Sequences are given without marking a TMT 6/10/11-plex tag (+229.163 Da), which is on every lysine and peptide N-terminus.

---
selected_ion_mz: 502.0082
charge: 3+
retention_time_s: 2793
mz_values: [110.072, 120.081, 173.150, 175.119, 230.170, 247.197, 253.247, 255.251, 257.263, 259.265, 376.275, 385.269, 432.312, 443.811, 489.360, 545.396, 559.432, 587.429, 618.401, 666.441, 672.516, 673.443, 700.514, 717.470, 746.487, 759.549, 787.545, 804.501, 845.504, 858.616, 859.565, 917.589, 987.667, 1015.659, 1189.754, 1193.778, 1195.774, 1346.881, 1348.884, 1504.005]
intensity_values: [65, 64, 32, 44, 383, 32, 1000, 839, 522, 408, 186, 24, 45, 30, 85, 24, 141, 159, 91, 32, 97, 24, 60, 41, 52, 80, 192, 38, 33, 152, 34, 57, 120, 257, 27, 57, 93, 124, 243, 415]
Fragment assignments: 376.275 y1 | 489.360 y2 | 618.401 y3 | 717.470 y4 | 804.501 y5 | 917.589 y6 | 587.429 b1 | 700.514 b2 | 787.545 b3 | 443.811 b4++ | 1015.659 b5 | 385.269 b3-H2O++ | 559.432 a1 | 672.516 a2 | 759.549 a3 | 987.667 a5 | 1504.005 precursor | 230.170 tag ion
Putative peptide: KLSVELK
P(correct): 0.99
Other candidates: n/a
Elemental formula: C61[13C]12H129N12[15N]3O17
Theoretical neutral mass: 1503.0005 Da
Precursor mass error: +1.5 ppm
Bond coverage: 6 of 6
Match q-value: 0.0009
Source protein: dihydropyrimidine dehydrogenase (NADP(+)) (KIW84_010769, A0A9D4YPW3)
Location: 352-358
Observed mass: 1503.003 Da

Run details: Material from Lathyrus oleraceus subsp. oleraceus was analysed. The sample: material: seed protein isolate. Cleaved with trypsin. The instrument was Q Exactive.